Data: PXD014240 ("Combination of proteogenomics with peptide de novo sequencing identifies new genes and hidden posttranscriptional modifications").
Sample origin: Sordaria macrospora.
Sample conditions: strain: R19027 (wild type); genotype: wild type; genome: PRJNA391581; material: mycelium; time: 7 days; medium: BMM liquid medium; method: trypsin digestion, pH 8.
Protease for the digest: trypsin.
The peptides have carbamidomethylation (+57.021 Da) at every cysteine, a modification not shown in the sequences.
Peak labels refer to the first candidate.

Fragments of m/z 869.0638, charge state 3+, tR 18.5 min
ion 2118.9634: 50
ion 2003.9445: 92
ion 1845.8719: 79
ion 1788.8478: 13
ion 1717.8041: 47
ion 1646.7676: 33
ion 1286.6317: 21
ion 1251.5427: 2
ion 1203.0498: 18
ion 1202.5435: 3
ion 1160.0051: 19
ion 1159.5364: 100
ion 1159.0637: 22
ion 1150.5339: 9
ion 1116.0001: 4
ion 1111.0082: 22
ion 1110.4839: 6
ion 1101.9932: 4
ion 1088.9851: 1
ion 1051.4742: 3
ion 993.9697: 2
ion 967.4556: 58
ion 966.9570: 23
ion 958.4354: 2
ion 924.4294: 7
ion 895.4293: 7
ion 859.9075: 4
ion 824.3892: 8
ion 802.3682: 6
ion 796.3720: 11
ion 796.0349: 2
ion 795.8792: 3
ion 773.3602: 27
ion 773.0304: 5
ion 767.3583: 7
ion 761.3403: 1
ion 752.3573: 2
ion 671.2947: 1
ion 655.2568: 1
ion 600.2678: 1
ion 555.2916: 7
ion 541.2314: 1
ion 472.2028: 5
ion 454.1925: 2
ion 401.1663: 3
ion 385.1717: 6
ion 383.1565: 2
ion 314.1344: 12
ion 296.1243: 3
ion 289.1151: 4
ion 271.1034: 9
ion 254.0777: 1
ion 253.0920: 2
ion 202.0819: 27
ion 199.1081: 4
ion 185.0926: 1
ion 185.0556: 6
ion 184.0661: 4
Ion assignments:
* 555.2916 = y(5)
* 1286.6317 = y(13)
* 1646.7676 = y(17)
* 1717.8041 = y(18) +A
* 1788.8478 = y(19) +A
* 1845.8719 = y(20) +G
* 966.9570 = y(21) 2+ +S
* 2003.9445 = y(22) +A
* 2118.9634 = y(23) +D
* 773.0304 = y(25) 3+ +PT
* 1202.5435 = y(26) 2+ +S
* 202.0819 = b(2) +NS
* 289.1151 = b(3) +S
* 958.4354 = y(21)-NH3 2+
* 993.9697 = y(22)-NH3 2+
* 1051.4742 = y(23)-NH3 2+
* 1101.9932 = y(24)-NH3 2+
* 1150.5339 = y(25)-NH3 2+
* 185.0556 = b(2)-NH3
* 271.1034 = b(3)-H2O
* 655.2568 = b(7)-H2O
* 185.0926 = int(SP)
* 199.1081 = int(PT)
* 296.1243 = int(PTD-H2O)
* 314.1344 = int(PTD)
* 385.1717 = int(PTDA)
* 401.1663 = int(SPTD)
* 472.2028 = int(PTDAS)
Call: NSSPTDASGAAGSTDVTSGGSSRPGPER
Est. probability: 90%
Mass error: +1.8 ppm
Backbone bonds with an ion: 11 of 27
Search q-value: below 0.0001
Species: Sordaria macrospora
Order not shown by the fragments: N1-S2, P4-T5, G12-D15, V16-R23, P24-R28